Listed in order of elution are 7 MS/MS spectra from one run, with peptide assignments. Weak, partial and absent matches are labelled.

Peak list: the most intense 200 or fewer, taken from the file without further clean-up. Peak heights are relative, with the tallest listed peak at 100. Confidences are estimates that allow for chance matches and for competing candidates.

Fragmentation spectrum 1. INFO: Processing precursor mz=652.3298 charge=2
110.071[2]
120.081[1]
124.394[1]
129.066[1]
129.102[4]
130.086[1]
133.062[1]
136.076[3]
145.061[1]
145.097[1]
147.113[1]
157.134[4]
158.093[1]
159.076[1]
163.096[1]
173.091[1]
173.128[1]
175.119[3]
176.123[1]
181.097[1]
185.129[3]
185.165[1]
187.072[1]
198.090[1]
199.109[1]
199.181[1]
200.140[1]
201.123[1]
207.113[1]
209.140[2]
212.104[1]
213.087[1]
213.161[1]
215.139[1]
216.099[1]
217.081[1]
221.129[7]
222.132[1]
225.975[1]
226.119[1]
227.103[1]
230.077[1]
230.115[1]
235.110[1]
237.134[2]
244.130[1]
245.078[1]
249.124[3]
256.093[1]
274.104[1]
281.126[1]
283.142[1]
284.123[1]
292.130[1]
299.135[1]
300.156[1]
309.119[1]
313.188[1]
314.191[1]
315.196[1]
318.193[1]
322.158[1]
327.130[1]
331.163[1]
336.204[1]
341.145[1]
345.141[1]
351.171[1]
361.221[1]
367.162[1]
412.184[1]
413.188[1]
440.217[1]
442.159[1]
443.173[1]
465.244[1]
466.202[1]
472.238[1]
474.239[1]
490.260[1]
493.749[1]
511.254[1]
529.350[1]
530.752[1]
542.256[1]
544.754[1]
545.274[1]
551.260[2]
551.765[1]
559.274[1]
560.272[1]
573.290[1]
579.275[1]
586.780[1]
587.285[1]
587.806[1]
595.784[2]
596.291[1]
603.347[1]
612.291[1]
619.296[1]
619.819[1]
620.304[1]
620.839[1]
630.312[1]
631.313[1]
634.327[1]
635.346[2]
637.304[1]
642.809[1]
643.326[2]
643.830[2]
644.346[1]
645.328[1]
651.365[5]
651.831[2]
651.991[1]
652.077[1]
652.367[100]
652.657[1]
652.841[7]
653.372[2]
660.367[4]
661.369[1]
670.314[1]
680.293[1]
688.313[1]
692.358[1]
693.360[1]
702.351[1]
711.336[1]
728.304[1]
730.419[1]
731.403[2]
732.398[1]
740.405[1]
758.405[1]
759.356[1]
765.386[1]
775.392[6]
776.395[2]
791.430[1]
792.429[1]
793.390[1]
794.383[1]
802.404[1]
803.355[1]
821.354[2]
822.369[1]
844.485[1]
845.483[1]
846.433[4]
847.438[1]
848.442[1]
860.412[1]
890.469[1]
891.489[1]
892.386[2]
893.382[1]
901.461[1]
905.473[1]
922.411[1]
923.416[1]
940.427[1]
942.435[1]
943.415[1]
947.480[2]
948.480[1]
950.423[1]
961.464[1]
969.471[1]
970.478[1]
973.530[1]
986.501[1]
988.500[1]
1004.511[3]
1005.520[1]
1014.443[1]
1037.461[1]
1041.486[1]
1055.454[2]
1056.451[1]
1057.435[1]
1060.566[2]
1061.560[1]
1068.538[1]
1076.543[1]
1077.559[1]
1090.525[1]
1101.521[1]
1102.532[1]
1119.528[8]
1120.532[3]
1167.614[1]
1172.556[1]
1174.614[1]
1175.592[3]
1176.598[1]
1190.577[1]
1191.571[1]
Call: LAN(deam)GTADGLESVR (prob. 99%)
Chemical formula: C53H90N16O22; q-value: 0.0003
Interpreted peaks: 1119.528 (y11), 775.392 (y7), 660.367 (y6), 157.134 (a2), 846.433 (y8), 185.129 (b2), 1004.511 (y10), 175.119 (y1), 1120.532 (y11 iso1), 595.784 (y12++), 643.830 (precursor-H2O++ iso1), 947.480 (y9), 643.326 (precursor-H2O++), 551.260 (y11-H2O++), 776.395 (y7 iso1), 1190.577 (y12), 847.438 (y8 iso1), 586.780 (y12-H2O++), 490.260 (y4), 1005.520 (y10 iso1), 1102.532 (y11-H2O iso1), 596.291 (y12++ iso1), 948.480 (y9 iso1), 661.369 (y6 iso1), 361.221 (y3), 1101.521 (y11-H2O), 560.272 (y11++), 551.765 (y11-H2O++ iso1), 274.104 (int N(deam)GT), 1191.571 (y12 iso1), 587.285 (y12-H2O++ iso1), 176.123 (y1 iso1), 300.156 (b3), 603.347 (y5), 256.093 (int N(deam)GT-H2O), 1172.556 (y12-H2O), 158.093 (y1-NH3), 345.141 (int AN(deam)GT), 986.501 (y10-H2O), 230.115 (int GTA), 848.442 (y8 iso2), 493.749 (y10-H2O++), 474.239 (y9++), 511.254 (b6-H2O), 440.217 (b5-H2O), 465.244 (y9-H2O++), 212.104 (int GTA-H2O)

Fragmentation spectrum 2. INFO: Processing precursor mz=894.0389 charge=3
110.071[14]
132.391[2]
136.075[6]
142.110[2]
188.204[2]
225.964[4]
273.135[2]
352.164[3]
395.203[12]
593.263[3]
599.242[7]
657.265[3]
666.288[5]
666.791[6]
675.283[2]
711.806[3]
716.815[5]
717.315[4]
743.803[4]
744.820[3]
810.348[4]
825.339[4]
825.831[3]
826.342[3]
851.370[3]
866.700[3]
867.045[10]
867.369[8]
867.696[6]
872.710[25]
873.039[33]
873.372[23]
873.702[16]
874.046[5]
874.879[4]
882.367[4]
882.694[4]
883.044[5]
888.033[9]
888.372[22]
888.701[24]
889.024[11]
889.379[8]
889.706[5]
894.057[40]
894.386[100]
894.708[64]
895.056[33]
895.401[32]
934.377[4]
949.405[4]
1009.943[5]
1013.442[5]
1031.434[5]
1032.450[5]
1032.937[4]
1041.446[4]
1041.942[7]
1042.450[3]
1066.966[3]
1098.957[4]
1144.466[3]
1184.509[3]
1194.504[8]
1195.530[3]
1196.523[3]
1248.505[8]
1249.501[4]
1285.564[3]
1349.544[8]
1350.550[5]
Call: KN(-nh3)GSNDGEFVYHTGEQNYM(ox)DYGR (prob. 30%); KNGSN(-nh3)DGEFVYHTGEQNYM(ox)DYGR (prob. 10%)
Too few site-determining ions to place the modification firmly.
Interpreted peaks, taking the likeliest candidate: 873.039 (precursor-CH4SO+++ iso1), 872.710 (precursor-CH4SO+++), 888.701 (precursor-NH3+++ iso1), 873.372 (precursor-CH4SO+++ iso2), 888.372 (precursor-NH3+++), 873.702 (precursor-CH4SO+++ iso3), 110.071 (imm(H)), 395.203 (y3), 888.033 (precursor-H2O+++), 1194.504 (b11), 1248.505 (y10), 1349.544 (y11), 599.242 (b6), 1041.942 (y17++ iso1), 666.791 (b12++ iso1), 136.075 (imm(Y)), 716.815 (b13++), 666.288 (b12++), 1013.442 (b10-H2O), 1031.434 (b10), 1350.550 (y11 iso1), 1032.450 (y17-H2O++), 1249.501 (y10 iso1), 874.879 (y14++), 1041.446 (y17++), 743.803 (y12++), 1032.937 (y17-NH3++), 717.315 (b13++ iso1), 1098.957 (y18++), 934.377 (y7), 825.339 (y13++), 1042.450 (y17++ iso2), 657.265 (y5), 711.806 (y12-CH4SO++), 352.164 (b4-H2O), 675.283 (y11++)

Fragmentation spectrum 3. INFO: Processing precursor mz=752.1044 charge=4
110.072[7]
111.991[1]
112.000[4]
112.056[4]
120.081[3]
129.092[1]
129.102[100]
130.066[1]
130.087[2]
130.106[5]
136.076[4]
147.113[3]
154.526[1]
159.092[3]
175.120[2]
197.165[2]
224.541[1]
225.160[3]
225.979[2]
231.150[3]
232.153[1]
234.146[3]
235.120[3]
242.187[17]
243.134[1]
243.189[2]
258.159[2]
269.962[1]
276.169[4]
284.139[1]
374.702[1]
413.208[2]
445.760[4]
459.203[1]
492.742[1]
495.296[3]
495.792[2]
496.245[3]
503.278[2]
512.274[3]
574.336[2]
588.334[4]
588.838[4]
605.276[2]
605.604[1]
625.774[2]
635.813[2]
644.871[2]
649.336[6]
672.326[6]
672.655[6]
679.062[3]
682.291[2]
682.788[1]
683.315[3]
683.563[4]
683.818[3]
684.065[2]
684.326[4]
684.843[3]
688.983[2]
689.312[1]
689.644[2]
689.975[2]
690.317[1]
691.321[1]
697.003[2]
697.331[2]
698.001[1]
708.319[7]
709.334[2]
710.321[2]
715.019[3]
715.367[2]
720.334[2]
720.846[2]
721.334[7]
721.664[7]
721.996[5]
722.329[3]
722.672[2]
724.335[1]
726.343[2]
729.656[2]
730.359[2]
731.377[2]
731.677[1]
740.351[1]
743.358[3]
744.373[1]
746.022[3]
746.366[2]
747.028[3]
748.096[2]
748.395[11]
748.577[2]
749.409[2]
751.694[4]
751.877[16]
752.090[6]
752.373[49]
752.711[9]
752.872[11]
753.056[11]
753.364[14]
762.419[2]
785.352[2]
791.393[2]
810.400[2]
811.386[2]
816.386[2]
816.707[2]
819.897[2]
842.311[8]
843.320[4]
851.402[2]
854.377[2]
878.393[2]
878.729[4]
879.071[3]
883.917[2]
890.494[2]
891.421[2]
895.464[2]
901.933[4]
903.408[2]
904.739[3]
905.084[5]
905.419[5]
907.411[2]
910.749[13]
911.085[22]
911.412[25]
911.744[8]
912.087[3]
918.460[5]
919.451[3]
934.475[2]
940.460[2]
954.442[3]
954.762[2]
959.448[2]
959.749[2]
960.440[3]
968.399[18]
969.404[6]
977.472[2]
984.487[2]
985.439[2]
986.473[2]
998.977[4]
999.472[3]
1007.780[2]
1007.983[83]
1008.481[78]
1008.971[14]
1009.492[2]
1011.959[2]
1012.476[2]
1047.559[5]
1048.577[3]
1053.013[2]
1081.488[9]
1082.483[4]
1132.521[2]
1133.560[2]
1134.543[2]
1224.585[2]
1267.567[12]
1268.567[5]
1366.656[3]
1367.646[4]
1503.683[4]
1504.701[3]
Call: KFPWGDGNHSLFHN(deam)PHTNPLPDGYEK (prob. 60%); KFPWGDGN(deam)HSLFHNPHTNPLPDGYEK (prob. 20%); KFPWGDGNHSLFHNPHTN(deam)PLPDGYEK (prob. 5%)
Too few site-determining ions to place the modification firmly.
Interpreted peaks, taking the likeliest candidate: 129.102 (y1-H2O), 911.412 (b24+++ iso2), 911.085 (b24+++ iso1), 910.749 (b24+++), 911.744 (b24+++ iso3), 708.319 (y6), 110.072 (imm(H)), 918.460 (y8), 130.106 (y1-H2O iso1), 1367.646 (y12), 683.563 (y24++++ iso1), 276.169 (b2), 878.729 (y23+++ iso1), 684.326 (y12++), 136.076 (imm(Y)), 147.113 (y1), 159.092 (imm(W)), 120.081 (imm(F)), 683.818 (y24++++ iso2), 879.071 (y23+++ iso2), 496.245 (y4), 684.843 (b12-H2O++), 683.315 (y24++++), 1133.560 (y10), 878.393 (y23+++), 816.386 (y22+++), 940.460 (y16++), 130.087 (y1-NH3), 258.159 (b2-H2O), 883.917 (y15++), 635.813 (y11++), 684.065 (y24++++ iso3)

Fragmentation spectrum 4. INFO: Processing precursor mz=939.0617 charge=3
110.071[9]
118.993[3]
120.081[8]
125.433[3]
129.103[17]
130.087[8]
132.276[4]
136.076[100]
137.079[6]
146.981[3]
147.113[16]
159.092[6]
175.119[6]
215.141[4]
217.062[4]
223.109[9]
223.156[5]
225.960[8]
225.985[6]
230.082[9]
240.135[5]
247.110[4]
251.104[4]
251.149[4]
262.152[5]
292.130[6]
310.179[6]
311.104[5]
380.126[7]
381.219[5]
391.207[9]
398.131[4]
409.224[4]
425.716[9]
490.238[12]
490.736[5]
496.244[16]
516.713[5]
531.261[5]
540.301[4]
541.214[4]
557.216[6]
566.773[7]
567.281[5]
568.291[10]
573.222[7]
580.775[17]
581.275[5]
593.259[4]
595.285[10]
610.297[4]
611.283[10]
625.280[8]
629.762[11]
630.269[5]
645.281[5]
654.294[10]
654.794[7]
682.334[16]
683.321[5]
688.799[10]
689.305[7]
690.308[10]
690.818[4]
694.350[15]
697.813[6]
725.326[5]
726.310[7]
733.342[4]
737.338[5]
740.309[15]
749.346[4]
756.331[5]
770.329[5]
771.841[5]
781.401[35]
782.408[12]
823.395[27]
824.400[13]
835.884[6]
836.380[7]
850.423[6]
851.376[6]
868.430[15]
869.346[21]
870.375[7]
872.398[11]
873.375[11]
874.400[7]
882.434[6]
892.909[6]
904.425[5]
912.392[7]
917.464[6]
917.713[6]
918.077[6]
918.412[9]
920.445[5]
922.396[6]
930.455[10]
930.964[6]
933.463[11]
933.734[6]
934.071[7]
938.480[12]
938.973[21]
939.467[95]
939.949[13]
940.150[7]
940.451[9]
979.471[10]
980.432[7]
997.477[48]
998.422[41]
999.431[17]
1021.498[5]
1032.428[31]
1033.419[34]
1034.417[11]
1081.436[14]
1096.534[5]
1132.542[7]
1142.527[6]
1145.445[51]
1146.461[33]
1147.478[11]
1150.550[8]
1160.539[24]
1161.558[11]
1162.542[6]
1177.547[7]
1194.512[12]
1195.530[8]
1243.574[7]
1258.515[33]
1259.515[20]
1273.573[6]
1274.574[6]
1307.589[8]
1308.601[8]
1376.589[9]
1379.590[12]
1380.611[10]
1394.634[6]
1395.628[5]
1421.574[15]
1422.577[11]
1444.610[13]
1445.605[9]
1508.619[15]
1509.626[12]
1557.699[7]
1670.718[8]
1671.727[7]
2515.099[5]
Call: HIM(diox)GINVSEYMSYLM(ox)EEDEDAYK (prob. 45%); HIMGINVSEYM(diox)SYLM(ox)EEDEDAYK (prob. 40%)
Too few site-determining ions to place the modification firmly.
Interpreted peaks, taking the likeliest candidate: 136.076 (imm(Y)), 1145.445 (y9), 1258.515 (y10), 869.346 (y7), 1259.515 (y10 iso1), 129.103 (y1-H2O), 496.244 (y4), 147.113 (y1), 1508.619 (y12), 1421.574 (y11), 740.309 (y6), 1081.436 (y9-CH4SO), 1444.610 (y12-CH4SO), 1509.626 (y12 iso1), 629.762 (y10++), 1422.577 (y11 iso1), 688.799 (b12-H2O++), 654.294 (b11++), 1445.605 (y12-CH4SO iso1), 110.071 (imm(H)), 1376.589 (b12-H2O), 130.087 (y1-NH3), 625.280 (y5), 1307.589 (b11), 1308.601 (b11 iso1), 654.794 (b11++ iso1), 1557.699 (b13), 689.305 (b12-H2O++ iso1), 836.380 (b14++ iso1), 573.222 (y9++), 1394.634 (b12), 137.079 (imm(Y) iso1), 697.813 (b12++), 310.179 (y2), 835.884 (b14++), 381.219 (y3), 770.329 (b13-H2O++), 1395.628 (b12 iso1), 223.156 (a2), 630.269 (y10++ iso1), 645.281 (b11-H2O++), 251.149 (b2)

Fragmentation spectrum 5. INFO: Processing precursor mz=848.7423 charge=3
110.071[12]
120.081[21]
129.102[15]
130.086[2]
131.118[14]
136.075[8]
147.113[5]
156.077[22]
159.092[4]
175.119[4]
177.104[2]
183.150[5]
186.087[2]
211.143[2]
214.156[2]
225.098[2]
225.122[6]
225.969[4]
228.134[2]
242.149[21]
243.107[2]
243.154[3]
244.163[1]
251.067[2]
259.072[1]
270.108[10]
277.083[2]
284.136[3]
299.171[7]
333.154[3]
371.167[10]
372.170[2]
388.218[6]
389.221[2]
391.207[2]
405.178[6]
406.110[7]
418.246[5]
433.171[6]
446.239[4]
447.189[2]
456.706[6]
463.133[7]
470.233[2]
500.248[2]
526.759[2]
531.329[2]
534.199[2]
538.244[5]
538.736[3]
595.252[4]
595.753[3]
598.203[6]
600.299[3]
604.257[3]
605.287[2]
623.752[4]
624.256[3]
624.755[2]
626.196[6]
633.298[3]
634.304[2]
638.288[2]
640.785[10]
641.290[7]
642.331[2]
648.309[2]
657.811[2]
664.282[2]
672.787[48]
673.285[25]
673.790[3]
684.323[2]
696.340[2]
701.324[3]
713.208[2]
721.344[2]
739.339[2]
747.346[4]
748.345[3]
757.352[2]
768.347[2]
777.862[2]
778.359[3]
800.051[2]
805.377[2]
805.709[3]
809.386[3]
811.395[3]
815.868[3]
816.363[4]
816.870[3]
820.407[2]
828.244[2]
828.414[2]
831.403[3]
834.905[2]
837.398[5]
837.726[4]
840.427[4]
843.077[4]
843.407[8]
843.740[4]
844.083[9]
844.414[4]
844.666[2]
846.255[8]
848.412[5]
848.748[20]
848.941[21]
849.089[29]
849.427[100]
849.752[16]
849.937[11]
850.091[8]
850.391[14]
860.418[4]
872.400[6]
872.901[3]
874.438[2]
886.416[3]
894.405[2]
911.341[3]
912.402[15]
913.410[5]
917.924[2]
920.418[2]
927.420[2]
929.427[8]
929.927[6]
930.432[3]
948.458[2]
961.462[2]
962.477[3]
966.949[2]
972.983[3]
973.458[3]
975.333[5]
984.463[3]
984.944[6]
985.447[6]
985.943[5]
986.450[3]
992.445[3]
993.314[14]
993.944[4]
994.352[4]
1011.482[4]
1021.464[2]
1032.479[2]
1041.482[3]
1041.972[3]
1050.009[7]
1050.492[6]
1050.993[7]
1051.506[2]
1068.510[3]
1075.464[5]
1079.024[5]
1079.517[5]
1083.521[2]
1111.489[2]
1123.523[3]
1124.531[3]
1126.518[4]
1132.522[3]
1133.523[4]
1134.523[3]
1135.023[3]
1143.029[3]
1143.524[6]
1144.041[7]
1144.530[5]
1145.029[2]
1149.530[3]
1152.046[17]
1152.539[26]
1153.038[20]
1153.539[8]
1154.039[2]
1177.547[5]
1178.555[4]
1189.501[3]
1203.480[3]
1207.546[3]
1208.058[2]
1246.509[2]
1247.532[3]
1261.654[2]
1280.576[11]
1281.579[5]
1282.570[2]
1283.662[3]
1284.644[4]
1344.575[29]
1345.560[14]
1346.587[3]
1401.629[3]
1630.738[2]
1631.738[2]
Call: LQGFLQNLNDSHSETLNYVSGAH (prob. 99%)
Chemical formula: C110H166N32O38; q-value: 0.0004
Interpreted peaks: 1152.539 (y21++ iso1), 156.077 (y1), 242.149 (b2), 120.081 (imm(F)), 1153.038 (y21++ iso2), 1152.046 (y21++), 110.071 (imm(H)), 371.167 (y4), 136.075 (imm(Y)), 929.427 (y17++), 843.407 (y8-NH3), 1153.539 (y21++ iso3), 299.171 (b3), 1143.524 (y21-NH3++), 225.122 (b2-NH3), 929.927 (y17++ iso1), 985.447 (y18-NH3++ iso1), 984.944 (y18-NH3++), 872.400 (y16++), 985.943 (y18-NH3++ iso2), 418.246 (a4), 1079.024 (b19-NH3++), 1079.517 (b19-NH3++ iso1), 1177.547 (y11), 816.363 (y15++ iso1), 446.239 (b4), 1178.555 (y11 iso1), 843.077 (precursor-NH3+++), 747.346 (y7), 860.418 (y8), 844.414 (y8-NH3 iso1), 748.345 (y7 iso1), 1143.029 (y21-H2O++), 633.298 (y6), 930.432 (y17++ iso2), 333.154 (int QGF), 284.136 (y3), 1123.523 (y20++), 701.324 (y13++), 986.450 (y18-NH3++ iso3), 872.901 (y16++ iso1), 243.154 (b2 iso1), 816.870 (y15++ iso2), 815.868 (y15++), 1041.482 (y19-NH3++), 1401.629 (y13), 1207.546 (y22-NH3++), 961.462 (y9), 920.418 (y17-H2O++), 186.087 (y4++), 470.233 (y5), 214.156 (a2), 657.811 (y12++), 634.304 (y6 iso1), 389.221 (int FLQ), 372.170 (y4 iso1)

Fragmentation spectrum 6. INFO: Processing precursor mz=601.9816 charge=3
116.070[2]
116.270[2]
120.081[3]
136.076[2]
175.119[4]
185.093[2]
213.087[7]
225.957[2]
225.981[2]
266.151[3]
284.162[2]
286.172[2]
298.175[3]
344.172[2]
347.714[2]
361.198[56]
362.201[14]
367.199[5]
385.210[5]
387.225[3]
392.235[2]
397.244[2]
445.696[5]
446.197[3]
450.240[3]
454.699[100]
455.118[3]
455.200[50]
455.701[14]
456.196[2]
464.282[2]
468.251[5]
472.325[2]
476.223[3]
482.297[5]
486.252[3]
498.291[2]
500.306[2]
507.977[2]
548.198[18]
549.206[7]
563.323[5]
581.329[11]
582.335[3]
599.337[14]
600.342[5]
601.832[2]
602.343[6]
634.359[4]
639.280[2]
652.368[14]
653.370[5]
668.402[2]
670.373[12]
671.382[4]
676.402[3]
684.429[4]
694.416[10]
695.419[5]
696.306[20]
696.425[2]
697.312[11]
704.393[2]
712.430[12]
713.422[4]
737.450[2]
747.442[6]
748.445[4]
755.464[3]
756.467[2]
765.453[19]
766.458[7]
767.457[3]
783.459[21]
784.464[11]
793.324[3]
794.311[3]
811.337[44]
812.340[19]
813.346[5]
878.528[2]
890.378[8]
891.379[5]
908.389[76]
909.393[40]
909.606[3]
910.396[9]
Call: LPSVTTIAIPN(deam)GYDWR (prob. 90%)
Chemical formula: C83H126N20O25
Interpreted peaks: 454.699 (y7++), 908.389 (y7), 361.198 (y2), 455.200 (y7++ iso1), 811.337 (y6), 909.393 (y7 iso1), 783.459 (b8), 696.306 (y5), 812.340 (y6 iso1), 765.453 (b8-H2O), 548.198 (int PN(deam)GYD), 455.701 (y7++ iso2), 362.201 (y2 iso1), 599.337 (b6), 712.430 (b7), 581.329 (b6-H2O), 784.464 (b8 iso1), 697.312 (y5 iso1), 694.416 (b7-H2O), 910.396 (y7 iso2), 890.378 (y7-H2O), 213.087 (int PN(deam)), 549.206 (int PN(deam)GYD iso1), 766.458 (b8-H2O iso1), 385.210 (int PSVT), 695.419 (b7-H2O iso1), 445.696 (y7-H2O++), 891.379 (y7-H2O iso1), 600.342 (b6 iso1), 813.346 (y6 iso2), 684.429 (a7), 175.119 (y1), 582.335 (b6-H2O iso1), 755.464 (a8), 767.457 (b8-H2O iso2), 794.311 (y6-NH3), 266.151 (int PSV-H2O), 387.225 (int TTIA), 446.197 (y7-H2O++ iso1), 476.223 (y3), 793.324 (y6-H2O), 486.252 (int PSVTT), 298.175 (b3), 284.162 (int PSV), 498.291 (b5), 639.280 (y4), 878.528 (b9-H2O), 756.467 (a8 iso1), 397.244 (b4), 344.172 (y2-NH3), 185.093 (int PS), 136.076 (imm(Y)), 696.425 (b7-H2O iso2)

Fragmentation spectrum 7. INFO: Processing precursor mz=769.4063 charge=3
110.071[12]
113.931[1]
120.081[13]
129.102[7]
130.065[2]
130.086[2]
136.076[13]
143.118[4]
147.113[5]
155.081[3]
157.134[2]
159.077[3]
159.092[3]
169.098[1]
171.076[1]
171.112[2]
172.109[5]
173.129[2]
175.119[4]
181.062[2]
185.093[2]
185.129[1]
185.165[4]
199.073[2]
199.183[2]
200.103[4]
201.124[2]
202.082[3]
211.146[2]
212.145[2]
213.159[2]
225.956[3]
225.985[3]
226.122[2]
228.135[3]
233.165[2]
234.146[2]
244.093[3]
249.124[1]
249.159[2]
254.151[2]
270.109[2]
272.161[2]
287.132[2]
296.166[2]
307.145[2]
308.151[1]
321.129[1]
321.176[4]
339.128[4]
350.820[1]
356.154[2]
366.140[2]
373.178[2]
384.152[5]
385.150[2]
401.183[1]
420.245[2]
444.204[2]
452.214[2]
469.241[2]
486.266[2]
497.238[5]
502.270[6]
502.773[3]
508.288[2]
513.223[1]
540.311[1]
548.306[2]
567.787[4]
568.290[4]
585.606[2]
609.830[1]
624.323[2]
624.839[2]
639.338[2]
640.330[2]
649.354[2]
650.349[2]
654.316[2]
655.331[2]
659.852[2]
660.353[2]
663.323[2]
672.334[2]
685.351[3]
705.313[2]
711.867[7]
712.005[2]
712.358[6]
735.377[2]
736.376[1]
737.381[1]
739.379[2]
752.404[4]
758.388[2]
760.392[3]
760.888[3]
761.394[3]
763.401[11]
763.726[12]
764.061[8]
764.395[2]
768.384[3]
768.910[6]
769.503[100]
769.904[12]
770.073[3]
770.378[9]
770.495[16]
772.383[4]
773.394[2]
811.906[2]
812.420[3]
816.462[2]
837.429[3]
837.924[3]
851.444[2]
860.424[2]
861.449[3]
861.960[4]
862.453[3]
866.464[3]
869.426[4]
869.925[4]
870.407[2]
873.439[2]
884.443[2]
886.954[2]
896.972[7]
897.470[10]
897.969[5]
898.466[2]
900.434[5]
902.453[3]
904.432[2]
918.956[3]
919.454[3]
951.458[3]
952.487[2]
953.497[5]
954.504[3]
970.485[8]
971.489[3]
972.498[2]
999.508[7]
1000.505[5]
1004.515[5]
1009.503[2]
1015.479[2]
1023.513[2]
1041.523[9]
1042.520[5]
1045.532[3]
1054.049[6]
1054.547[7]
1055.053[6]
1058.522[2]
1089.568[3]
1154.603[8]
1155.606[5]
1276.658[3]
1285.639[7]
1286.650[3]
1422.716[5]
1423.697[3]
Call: QASNIASLVHMIAGTYTQVSSK (prob. 90%)
Chemical formula: C99H164N28O33S; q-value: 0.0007
Interpreted peaks: 136.076 (imm(Y)), 110.071 (imm(H)), 763.726 (precursor-NH3+++), 763.401 (precursor-H2O+++), 897.470 (y17++ iso1), 1041.523 (y10), 764.061 (precursor-NH3+++ iso1), 970.485 (y9), 1154.603 (y11), 711.867 (y13++), 129.102 (y1-H2O), 896.972 (y17++), 1054.547 (y20++ iso1), 1285.639 (y12), 1054.049 (y20++), 1055.053 (y20++ iso2), 502.270 (b10-H2O++), 384.152 (b4-NH3), 897.969 (y17++ iso2), 147.113 (y1), 1422.716 (y13), 953.497 (y18++), 497.238 (b5-NH3), 1042.520 (y10 iso1), 172.109 (a2), 1155.606 (y11 iso1), 1004.515 (b10-NH3), 321.176 (y3), 568.290 (b11-NH3++), 567.787 (b11-H2O++), 200.103 (b2), 185.165 (int LV-CO), 761.394 (y14++), 502.773 (b10-H2O++ iso1), 202.082 (int SN), 866.464 (b9-H2O), 228.135 (int NI), 812.420 (y7), 159.077 (int AS), 1286.650 (y12 iso1), 971.489 (y9 iso1), 861.449 (y16++), 1045.532 (y20-NH3++), 1089.568 (y21++), 201.124 (int SL), 1023.513 (y10-H2O), 548.306 (y5), 898.466 (y17++ iso3), 764.395 (precursor-NH3+++ iso2), 173.129 (int SL-CO), 130.086 (y1-NH3), 660.353 (b13-NH3++), 952.487 (y9-H2O), 624.323 (b12-H2O++), 972.498 (y9 iso2), 420.245 (y4), 213.159 (int LV), 654.316 (b7-H2O), 234.146 (y2), 739.379 (b15-NH3++), 157.134 (int IA-CO), 672.334 (b7), 287.132 (b3), 254.151 (int IAS-H2O), 659.852 (b13-H2O++), 649.354 (y6), 272.161 (int IAS), 270.109 (b3-NH3), 185.129 (int IA), 401.183 (b4)

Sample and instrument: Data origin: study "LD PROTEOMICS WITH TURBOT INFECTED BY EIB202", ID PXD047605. The sample was taken from Scophthalmus maximus. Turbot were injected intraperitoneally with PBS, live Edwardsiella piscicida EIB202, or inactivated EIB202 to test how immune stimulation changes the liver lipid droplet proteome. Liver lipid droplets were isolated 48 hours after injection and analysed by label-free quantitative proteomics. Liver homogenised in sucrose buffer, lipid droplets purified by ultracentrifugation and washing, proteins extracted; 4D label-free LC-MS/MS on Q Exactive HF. Conditions of this sample: material: liver lipid droplets; time: 48 hours post-injection; treatment: PBS injection (control). Enzyme used for proteolysis: trypsin. Measured on Q Exactive HF (HCD).